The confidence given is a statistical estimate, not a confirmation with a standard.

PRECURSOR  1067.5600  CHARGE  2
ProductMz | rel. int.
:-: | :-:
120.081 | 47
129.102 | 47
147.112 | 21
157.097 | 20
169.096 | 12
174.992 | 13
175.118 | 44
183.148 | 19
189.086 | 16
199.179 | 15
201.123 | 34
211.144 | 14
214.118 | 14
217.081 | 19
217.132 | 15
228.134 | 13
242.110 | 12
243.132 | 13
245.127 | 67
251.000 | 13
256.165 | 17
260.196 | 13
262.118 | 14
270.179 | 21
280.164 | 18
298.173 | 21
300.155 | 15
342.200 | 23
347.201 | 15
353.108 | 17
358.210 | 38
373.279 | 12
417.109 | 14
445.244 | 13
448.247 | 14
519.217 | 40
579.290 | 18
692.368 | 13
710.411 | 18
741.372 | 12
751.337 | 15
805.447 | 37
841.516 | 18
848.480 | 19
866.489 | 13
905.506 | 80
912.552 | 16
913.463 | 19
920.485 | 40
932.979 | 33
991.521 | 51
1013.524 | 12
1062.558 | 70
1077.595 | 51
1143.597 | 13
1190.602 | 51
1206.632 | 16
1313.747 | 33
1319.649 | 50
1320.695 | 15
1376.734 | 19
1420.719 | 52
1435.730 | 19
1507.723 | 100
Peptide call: [Carbamyl]-ILPFLSTEQAADILMTTAR
ID confidence: 99%
Modifications: carbamylation on the N-terminus
Formula: C94H156N24O30S
From protein: Protein PAT1 homolog 1 (PATL1, Q86TB9)
Precursor neutral mass: 2133.105 Da
Order taken from the database: P3-L5, T17-A18
Identified fragments: 120.081 [imm F], 129.102 [a1], 157.097 [b1], 175.118 [y1], 183.148 [LP-CO internal], 189.086 [ST internal], 201.123 [LS internal], 211.144 [LP internal], 217.132 [PF-CO internal], 245.127 [PF internal], 270.179 [b2], 300.155 [ADI internal], 342.200 [DIL internal], 347.201 [y3], 358.210 [LPF internal], 445.244 [PFLS internal], 448.247 [y4], 579.290 [y5], 692.368 [y6], 805.447 [y7], 920.485 [y8], 932.979 [y17++], 991.521 [y9], 1062.558 [y10], 1143.597 [b10], 1190.602 [y11], 1319.649 [y12], 1420.719 [y13], 1507.723 [y14]

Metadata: In terms of species, the sample is from Homo sapiens. Conditions of this sample: run type: fraction series; strain: HEK293; material: cells; dose: 1 mg peptide; fraction: 01. Cleaved with trypsin. Peptide fragmentation: HCD.